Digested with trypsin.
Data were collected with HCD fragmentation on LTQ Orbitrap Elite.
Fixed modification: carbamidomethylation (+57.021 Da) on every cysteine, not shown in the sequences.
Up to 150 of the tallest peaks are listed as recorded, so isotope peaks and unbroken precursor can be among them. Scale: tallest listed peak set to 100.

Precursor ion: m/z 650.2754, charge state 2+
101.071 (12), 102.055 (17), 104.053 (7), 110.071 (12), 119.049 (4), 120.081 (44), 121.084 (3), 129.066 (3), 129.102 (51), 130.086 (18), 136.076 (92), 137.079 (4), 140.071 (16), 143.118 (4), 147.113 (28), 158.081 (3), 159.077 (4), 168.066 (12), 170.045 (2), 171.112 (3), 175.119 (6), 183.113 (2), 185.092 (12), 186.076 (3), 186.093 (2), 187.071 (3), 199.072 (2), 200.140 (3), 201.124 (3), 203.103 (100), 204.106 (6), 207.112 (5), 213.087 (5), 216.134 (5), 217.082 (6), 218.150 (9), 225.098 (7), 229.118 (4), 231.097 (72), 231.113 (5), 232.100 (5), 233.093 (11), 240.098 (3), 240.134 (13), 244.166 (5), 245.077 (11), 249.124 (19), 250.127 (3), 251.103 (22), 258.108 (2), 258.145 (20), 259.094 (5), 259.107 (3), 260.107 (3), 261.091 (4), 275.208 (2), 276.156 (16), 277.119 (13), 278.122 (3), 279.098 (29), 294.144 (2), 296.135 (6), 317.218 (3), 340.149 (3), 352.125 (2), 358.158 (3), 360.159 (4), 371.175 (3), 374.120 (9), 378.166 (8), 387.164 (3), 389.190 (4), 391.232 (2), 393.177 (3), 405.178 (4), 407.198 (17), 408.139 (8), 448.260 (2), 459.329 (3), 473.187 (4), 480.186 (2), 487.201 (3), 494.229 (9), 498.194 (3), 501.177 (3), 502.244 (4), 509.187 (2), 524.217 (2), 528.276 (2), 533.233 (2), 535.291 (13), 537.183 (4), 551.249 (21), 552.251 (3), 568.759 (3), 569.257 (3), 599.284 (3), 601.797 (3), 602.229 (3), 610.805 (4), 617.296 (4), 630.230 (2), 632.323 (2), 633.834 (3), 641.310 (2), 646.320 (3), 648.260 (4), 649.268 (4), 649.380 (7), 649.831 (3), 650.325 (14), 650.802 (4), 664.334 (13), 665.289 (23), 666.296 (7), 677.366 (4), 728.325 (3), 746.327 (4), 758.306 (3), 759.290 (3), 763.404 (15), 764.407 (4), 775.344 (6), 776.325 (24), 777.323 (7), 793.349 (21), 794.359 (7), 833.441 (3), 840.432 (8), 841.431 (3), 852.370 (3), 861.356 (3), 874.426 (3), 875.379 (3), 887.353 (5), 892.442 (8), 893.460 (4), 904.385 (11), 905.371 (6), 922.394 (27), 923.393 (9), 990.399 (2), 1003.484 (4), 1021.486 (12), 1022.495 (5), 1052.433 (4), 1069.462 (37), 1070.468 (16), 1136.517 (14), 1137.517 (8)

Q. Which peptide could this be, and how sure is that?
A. TEFEQNGSMEK (probable)

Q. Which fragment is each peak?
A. 147.113 = y1 | 276.156 = y2 | 407.198 = y3 | 494.229 = y4 | 551.249 = y5 | 665.289 = y6 | 793.349 = y7 | 922.394 = y8 | 1069.462 = y9 | 231.097 = b2 | 378.166 = b3 | 129.102 = y1-H2O | 130.086 = y1-NH3 | 258.145 = y2-H2O | 389.190 = y3-H2O | 648.260 = y6-NH3 | 775.344 = y7-H2O | 776.325 = y7-NH3 | 904.385 = y8-H2O | 905.371 = y8-NH3 | 1052.433 = y9-NH3 | 213.087 = b2-H2O | 360.159 = b3-H2O | 203.103 = a2 | 240.098 = internal EQ-H2O | 249.124 = internal EF-CO | 258.108 = internal EQ | 259.107 = internal EF-H2O | 261.091 = internal ME | 277.119 = internal EF | 387.164 = internal QNGS | 405.178 = internal FEQ | 101.071 = Imm-Q | 102.055 = Imm-E | 104.053 = Imm-M | 120.081 = Imm-F | 121.084 = Imm-F isotope | 204.106 = a2 isotope | 232.100 = b2 isotope | 250.127 = internal EF-CO isotope | 278.122 = internal EF isotope | 552.251 = y5 isotope | 666.296 = y6 isotope | 777.323 = y7-NH3 isotope | 794.359 = y7 isotope | 923.393 = y8 isotope | 1070.468 = y9 isotope

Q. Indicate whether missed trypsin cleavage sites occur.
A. The peptide contains none.

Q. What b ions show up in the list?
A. b2 and b3.

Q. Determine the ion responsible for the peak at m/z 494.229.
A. The annotation at m/z 494.229 is y4, which stands for the last 4 residues (SMEK), charge 1+.

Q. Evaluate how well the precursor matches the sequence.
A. With a calculated m/z of 650.2797, the error comes to -6.6 ppm.